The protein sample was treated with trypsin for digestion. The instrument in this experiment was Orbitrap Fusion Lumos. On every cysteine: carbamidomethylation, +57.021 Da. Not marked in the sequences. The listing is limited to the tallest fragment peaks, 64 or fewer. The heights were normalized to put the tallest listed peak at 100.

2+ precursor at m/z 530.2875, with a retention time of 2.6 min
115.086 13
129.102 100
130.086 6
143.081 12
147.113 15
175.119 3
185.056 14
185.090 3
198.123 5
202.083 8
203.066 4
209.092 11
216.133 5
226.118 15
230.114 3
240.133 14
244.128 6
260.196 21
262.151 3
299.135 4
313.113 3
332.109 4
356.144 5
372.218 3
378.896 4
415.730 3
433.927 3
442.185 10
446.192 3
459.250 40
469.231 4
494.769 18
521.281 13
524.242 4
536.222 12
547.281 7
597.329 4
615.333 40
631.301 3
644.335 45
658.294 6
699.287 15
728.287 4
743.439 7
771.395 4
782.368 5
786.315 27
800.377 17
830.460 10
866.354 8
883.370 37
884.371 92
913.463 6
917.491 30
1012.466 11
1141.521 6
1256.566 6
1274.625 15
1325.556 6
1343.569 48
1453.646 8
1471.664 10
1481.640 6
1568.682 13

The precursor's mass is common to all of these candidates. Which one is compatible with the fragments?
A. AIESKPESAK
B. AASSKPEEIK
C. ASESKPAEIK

Answer: B, AASSKPEEIK.

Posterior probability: 99%
Assignments: a_2 = 115.086, y_1-18 = 129.102, y_1-17 = 130.086, b_2 = 143.081, y_1 = 147.113, b_3 = 230.114, y_2 = 260.196, b_4-18 = 299.135, PEE internal = 356.144, y_6^2 = 372.218, y_7^2 = 415.730, y_8^2 = 459.250, PEEI internal = 469.231, y_9^2 = 494.769, prec-18^2 = 521.281, y_5-18 = 597.329, y_5 = 615.333, b_8-18 = 782.368, b_8 = 800.377, y_7 = 830.460, b_9 = 913.463, y_8 = 917.491
Probably mixed in: DKSDEKPSYCNSR (3+, m/z 529.23): y_1 = 175.119, b_2 = 244.128, y_2 = 262.151, y_4 = 536.222, y_5 = 699.287, y_6 = 786.315, y_7 = 883.370